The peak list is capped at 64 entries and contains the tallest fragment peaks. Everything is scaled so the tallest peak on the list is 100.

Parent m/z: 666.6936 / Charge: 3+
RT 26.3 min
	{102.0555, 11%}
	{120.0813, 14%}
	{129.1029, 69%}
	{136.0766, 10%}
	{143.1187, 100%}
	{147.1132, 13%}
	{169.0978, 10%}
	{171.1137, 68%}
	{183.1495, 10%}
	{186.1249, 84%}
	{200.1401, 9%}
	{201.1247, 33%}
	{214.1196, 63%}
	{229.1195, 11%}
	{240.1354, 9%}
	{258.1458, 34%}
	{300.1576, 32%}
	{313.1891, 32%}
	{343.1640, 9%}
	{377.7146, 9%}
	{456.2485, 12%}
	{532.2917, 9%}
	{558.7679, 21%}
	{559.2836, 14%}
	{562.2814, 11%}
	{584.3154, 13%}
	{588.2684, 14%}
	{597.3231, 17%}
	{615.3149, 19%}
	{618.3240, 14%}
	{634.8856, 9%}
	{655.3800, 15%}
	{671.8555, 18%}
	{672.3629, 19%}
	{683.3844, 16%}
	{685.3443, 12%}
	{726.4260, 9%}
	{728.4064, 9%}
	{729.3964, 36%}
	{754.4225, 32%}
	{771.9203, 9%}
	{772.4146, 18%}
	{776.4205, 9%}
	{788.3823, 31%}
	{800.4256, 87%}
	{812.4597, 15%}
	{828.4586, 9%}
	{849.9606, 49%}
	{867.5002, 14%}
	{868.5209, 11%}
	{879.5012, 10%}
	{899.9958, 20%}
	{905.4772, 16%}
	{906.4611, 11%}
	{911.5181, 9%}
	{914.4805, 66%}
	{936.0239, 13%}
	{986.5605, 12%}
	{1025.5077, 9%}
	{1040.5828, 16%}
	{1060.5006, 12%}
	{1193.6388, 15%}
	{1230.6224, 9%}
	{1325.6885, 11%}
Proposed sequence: AVEVGSLLLGRDPETGEQK - 99%
Modified residues: none
Formula: C85H144N24O31
Monoisotopic mass: 1997.0429 Da
Intensity explained: 52%
Cleavages seen: 10 of 18
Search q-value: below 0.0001
Protein: Tryptophanase (tnaA, A0A8S0VXQ2)
Position in protein: 380-398
Species: Acididesulfobacillus acetoxydans
Neutral mass: 1997.059 Da
Residues whose order the peaks leave open: A1-V2, S6-L7, G10-D12, P13-E14, T15-Q18
Fragment ions:
m/z 102.0555: immonium E
m/z 129.1029: y1-H2O
m/z 143.1187: a2
m/z 147.1132: y1
m/z 171.1137: b2
m/z 201.1247: internal SL
m/z 229.1195: internal VE
m/z 258.1458: y2-NH3
m/z 300.1576: b3
m/z 456.2485: b5
m/z 558.7679: y10(2+)
m/z 562.2814: y5
m/z 615.3149: y11(2+)
m/z 671.8555: y12(2+)
m/z 672.3629: y12(2+) M+1
m/z 771.9203: y14(2+)
m/z 788.3823: y7
m/z 800.4256: y15(2+)
m/z 849.9606: y16(2+)
m/z 905.4772: y17-H2O(2+)
m/z 914.4805: y17(2+)
m/z 1325.6885: y12-NH3

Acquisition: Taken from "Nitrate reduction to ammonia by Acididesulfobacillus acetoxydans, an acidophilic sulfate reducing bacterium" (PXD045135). Organism: Acididesulfobacillus acetoxydans. The sample: strain: DSM 29876; material: cells; medium: anoxic basal medium with glycerol and yeast extract; time: mid-exponential phase; treatment: sulfate as electron acceptor (20 mM sulfate). For digestion, trypsin was used. Fragment spectra were generated by HCD and measured on Orbitrap Exploris 480.